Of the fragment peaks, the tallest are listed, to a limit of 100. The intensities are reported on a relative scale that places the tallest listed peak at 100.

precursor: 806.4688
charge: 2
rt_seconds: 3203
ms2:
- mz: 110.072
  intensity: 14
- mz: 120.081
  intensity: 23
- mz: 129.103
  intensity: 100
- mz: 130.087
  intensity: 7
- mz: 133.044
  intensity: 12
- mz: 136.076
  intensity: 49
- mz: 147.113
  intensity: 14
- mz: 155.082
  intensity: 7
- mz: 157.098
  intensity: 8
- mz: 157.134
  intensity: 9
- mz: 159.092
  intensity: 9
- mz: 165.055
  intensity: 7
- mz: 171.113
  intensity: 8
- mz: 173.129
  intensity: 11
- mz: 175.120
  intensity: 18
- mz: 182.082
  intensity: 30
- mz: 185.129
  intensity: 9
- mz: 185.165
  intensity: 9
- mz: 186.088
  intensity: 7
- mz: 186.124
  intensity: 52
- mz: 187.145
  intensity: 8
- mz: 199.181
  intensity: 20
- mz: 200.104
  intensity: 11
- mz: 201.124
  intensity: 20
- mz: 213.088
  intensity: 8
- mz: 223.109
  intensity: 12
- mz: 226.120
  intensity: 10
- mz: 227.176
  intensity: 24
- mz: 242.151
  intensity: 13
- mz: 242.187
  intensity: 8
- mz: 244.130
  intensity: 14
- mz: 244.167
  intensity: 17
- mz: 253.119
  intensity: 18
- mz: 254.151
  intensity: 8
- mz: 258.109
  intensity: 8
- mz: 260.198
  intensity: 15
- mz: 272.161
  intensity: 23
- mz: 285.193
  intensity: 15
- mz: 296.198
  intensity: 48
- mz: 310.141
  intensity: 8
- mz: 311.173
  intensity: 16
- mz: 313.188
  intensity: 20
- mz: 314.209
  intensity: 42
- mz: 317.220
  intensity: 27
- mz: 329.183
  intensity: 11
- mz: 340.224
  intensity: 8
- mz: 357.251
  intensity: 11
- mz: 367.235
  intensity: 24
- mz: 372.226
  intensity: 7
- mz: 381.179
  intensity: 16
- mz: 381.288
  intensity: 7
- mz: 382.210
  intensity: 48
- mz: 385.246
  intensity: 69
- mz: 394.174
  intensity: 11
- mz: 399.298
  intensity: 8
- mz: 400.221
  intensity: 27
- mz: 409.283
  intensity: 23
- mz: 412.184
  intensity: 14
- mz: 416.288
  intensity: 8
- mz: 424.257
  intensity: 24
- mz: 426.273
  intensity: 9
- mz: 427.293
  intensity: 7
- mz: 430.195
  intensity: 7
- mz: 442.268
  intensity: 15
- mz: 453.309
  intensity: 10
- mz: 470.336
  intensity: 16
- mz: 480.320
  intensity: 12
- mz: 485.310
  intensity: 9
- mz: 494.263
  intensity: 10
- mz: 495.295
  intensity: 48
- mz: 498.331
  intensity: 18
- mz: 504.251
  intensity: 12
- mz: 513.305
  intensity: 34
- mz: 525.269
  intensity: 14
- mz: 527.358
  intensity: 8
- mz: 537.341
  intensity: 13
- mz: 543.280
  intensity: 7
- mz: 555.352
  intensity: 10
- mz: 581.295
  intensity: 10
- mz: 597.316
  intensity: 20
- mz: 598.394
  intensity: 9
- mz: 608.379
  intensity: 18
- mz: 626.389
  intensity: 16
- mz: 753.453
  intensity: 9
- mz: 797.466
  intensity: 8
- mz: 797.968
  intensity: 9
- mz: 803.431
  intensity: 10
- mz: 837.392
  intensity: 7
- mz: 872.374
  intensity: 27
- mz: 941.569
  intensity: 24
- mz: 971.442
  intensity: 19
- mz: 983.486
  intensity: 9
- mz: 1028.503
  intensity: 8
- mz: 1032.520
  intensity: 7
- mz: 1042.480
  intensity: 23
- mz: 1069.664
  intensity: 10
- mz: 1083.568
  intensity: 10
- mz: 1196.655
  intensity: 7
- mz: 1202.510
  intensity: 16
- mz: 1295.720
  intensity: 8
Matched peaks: y2 260.198, y3 317.220, y4 416.288, y9 941.569, y10 1069.664, b3 258.109, b5 430.195, b6 543.280, b11 1083.568, b12 1196.655, b13 1295.720, y2-H2O 242.187, y6-H2O 626.389, b5-H2O 412.184, b6-H2O 525.269, parent-H2O 2+ 797.466, parent-H2O 2+ M+1 797.968
Potential peptides: {"EGAATLKPSIDLVGKI": 0.90}
Modified residues: none
Formula: C72H126N18O23
Theoretical neutral mass: 1610.9243 Da
Precursor mass error: -0.8 ppm
Matched intensity: 12%
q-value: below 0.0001
Measured neutral mass: 1610.923 Da
Stretches of unproven order: E1-A3, A4-T5, P8-D11, K15-I16

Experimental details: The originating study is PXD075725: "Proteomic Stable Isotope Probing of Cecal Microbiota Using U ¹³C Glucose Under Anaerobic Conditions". Experimental condition: organism: mouse cecal microbiota; treatment: 100% U-13C glucose labelling; medium: deoxygenated M9 medium with 0.3 g/L sodium thioglycolate; setting: anaerobic incubation. Cleaved with trypsin. The measurements used Orbitrap Fusion Lumos as the mass spectrometer and HCD for fragmentation.